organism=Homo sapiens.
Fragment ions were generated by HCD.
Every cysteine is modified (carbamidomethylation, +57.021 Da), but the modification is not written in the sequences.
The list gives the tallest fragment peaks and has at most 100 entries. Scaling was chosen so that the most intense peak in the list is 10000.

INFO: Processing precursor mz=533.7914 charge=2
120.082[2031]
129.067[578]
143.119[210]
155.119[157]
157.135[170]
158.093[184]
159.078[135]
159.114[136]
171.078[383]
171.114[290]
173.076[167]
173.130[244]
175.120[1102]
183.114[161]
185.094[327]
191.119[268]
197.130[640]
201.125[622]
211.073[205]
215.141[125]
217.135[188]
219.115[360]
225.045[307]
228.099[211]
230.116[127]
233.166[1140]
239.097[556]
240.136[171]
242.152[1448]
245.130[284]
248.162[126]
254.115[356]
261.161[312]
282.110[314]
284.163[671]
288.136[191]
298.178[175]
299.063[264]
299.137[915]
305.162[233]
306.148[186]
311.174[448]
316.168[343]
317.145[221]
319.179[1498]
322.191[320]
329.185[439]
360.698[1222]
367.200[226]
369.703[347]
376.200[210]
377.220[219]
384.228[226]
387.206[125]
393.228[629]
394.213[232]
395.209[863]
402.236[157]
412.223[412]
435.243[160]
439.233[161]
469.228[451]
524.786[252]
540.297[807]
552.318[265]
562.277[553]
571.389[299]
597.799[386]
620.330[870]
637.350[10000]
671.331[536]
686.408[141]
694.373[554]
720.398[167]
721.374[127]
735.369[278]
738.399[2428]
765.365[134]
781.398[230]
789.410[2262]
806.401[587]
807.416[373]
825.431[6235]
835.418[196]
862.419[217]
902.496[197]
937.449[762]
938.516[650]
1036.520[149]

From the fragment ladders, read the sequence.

Precursor at m/z 533.7914 and 2+, hence neutral mass 1065.568 Da.

We read the y series from the C-terminus, starting from water plus a proton (19.018):
y1 175.120: +156.102 = R
y2 322.191: +147.071 = F
y3 393.228: +71.037 = A
y4 540.297: +147.069 = F
y5 637.350: +97.053 = P
y6 738.399: +101.049 = T
y7 825.431: +87.032 = S
y8 938.516: +113.085 = L/I
Gap between the last y ion and the whole peptide (MH+): 128.06 = a gap that could be Q, or A + G

Reading from the N-terminal end, the b series starts at a proton (1.007):
b 129.067: +128.060 = a gap that could be Q, or A + G
b 242.152: +113.085 = L/I
b 329.185: +87.033 = S

Together the steps give (128.060 Da)LSTPFAFR, with each open stretch written as its mass. I and L are not distinguished.

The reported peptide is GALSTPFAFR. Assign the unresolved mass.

128.060: GA, 128.059 by calculation
Calculated mass 1065.561 Da; observed 1065.568 Da.

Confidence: 0.99
Ions assigned: y5 at 637.35, y7 at 825.43, y6 at 738.40, Imm-F at 120.08, y5(2+) at 319.18, b3 at 242.15, y6-H2O(2+) at 360.70, y1 at 175.12, y4 at 540.30, y8 at 938.52, y3 at 393.23, internal LS at 201.13, b2 at 129.07, b4-H2O at 311.17, b4 at 329.19, b5-H2O at 412.22, y7-H2O at 807.42, internal FA at 219.12, y6(2+) at 369.70, internal PFA at 316.17, y2 at 322.19, internal PF at 245.13, internal FA-CO at 191.12, parent-H2O(2+) at 524.79, internal LS-CO at 173.13, y2-NH3 at 305.16, y3-NH3 at 376.20, internal PF-CO at 217.14, y1-NH3 at 158.09, internal LS-H2O at 183.11, y6-NH3 at 721.37